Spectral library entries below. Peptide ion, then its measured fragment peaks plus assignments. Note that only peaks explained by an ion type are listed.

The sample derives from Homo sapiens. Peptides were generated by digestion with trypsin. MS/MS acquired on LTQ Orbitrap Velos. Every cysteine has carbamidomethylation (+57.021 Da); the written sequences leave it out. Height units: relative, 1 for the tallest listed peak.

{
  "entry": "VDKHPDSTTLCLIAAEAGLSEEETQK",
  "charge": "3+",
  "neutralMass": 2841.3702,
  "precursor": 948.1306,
  "peaks": [[201.09,0.11,"int. AE"],[201.12,0.10,"int. LS"],[213.09,0.15,"int. PD"],[215.10,0.09,"b2"],[217.08,0.11,"int. SE"],[246.13,0.33,"int. LC-CO"],[258.14,0.32,"y2-NH3"],[272.12,0.17,"int. AAE"],[274.12,0.54,"int. LC"],[275.17,0.13,"y2"],[300.12,0.10,"int. PDS"],[325.19,0.11,"b3-H2O"],[346.12,0.19,"int. SEE"],[376.22,0.67,"y3"],[387.20,0.15,"int. LCL"],[462.25,0.42,"b4-H2O"],[487.26,0.12,"y4-H2O"],[505.26,0.35,"y4"],[615.30,0.15,"int. PDSTTL"],[627.79,0.52,"b11++"],[634.31,0.40,"y5"],[684.33,0.66,"b12++"],[745.33,0.13,"y6-H2O"],[763.35,0.16,"y6"],[850.38,1.00,"y7"],[963.46,0.37,"y8"],[1020.48,0.98,"y9"],[1076.55,0.15,"b10-H2O"],[1077.55,0.16,"b10-H2O M+1"],[1091.52,0.83,"y10"],[1094.54,0.35,"b10"],[1220.56,0.49,"y11"],[1254.58,0.41,"b11"],[1291.60,0.54,"y12"],[1362.63,0.44,"y13"],[1367.67,0.20,"b12"]]
}
Probability: 99%